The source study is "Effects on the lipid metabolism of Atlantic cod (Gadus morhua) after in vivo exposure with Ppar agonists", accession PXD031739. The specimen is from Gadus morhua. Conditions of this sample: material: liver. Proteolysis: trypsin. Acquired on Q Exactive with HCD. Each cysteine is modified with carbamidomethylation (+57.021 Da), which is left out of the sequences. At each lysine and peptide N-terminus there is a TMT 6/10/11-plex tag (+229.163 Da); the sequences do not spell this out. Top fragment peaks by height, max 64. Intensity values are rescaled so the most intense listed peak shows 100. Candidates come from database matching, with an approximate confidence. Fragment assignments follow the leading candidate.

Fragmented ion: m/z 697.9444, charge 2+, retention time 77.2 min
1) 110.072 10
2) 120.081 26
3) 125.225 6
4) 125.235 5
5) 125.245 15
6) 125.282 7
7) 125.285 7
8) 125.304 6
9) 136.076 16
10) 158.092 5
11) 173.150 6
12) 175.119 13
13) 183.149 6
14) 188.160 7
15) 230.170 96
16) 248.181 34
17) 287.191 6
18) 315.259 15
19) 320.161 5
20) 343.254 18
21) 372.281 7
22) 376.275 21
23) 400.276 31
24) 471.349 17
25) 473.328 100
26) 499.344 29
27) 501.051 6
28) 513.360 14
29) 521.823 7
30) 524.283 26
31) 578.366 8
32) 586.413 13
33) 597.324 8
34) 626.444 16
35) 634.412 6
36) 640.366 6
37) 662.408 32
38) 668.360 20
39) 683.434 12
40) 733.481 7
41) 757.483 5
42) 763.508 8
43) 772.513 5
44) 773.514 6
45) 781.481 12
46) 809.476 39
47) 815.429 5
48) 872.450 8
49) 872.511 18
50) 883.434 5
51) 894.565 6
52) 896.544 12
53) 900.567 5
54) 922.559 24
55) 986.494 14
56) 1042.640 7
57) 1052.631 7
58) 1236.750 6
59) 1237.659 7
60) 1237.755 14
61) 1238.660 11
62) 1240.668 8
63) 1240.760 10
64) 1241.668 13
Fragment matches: 120.081 [imm. F], 136.076 [imm. Y], 230.170 [intact tag], 315.259 [a1], 320.161 [GVY internal], 343.254 [b1], 372.281 [a2], 376.275 [y1], 400.276 [b2], 471.349 [a3], 473.328 [y2], 499.344 [b3], 586.413 [y3], 634.412 [a4], 662.408 [b4], 733.481 [y4], 781.481 [a5], 809.476 [b5], 894.565 [a6], 896.544 [y5], 922.559 [b6], 1052.631 [y7]
Hits:
1) LGVYFLPK	firm
Mods: only the fixed ones
Chemical formula: C64[13C]8H113N11[15N]2O14
Calculated monoisotopic mass: 1393.8739 Da
Error: +0.2 ppm
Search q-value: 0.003
Source protein: Adenosylhomocysteinase (LOC115557320, A0A8C5FCP0)
Residues: 553-560
Peptide ends: one end was not made by the enzyme
Stretches of unproven order: none